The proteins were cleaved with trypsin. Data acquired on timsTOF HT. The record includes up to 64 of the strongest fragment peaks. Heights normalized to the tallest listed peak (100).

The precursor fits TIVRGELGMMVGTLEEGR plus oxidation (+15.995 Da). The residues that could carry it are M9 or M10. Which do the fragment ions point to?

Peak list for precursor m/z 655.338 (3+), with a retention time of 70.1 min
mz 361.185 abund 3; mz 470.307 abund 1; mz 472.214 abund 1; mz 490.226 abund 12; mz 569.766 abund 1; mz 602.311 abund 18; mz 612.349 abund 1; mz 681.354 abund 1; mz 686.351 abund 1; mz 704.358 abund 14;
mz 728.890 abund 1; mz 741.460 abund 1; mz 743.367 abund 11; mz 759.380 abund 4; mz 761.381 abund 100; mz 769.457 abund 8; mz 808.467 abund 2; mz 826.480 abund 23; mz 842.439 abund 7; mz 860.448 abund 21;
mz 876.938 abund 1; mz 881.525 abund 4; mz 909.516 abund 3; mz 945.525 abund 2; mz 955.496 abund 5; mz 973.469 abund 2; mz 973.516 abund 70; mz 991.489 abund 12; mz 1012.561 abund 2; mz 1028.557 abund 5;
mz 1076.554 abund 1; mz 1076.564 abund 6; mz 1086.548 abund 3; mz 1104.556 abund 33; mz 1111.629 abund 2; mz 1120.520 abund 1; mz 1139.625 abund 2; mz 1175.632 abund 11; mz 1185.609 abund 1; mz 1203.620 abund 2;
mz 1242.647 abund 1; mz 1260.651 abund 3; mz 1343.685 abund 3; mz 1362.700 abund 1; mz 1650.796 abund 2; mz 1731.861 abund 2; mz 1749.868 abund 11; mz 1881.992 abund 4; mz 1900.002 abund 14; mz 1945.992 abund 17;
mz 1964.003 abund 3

The assignment to M9 agrees with b9 at 973.516 and y9 at 991.489, while the assignment to M10 does not. site: M9 | peptide: TIVRGELGM[Oxidation]MVGTLEEGR.

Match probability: 99%
Assignments:
* 761.381 = y7
* 973.516 = b9
* 1104.556 = b10
* 826.480 = b8
* 860.448 = y8
* 602.311 = b11++
* 704.358 = y6
* 991.489 = y9
* 490.226 = y4
* 1749.868 = y16
* 743.367 = y7-H2O
* 1175.632 = a11
* 769.457 = b7
* 842.439 = y8-H2O
* 1076.564 = a10
* 955.496 = b9-H2O
* 1964.003 = prec
* 1086.548 = b10-H2O
* 1260.651 = b12
* 909.516 = b9-CH4SO
* 1343.685 = b13-H2O
* 361.185 = y3
* 945.525 = a9
* 1203.620 = b11
* 1650.796 = y15
* 1139.625 = b11-CH4SO
* 808.467 = b8-H2O
* 1731.861 = y16-H2O
* 470.307 = b4
* 569.766 = y10++
* 1185.609 = b11-H2O
* 686.351 = y6-H2O
* 728.890 = b14-H2O++
* 1120.520 = y10-H2O
* 741.460 = a7
* 681.354 = b13++
* 472.214 = y4-H2O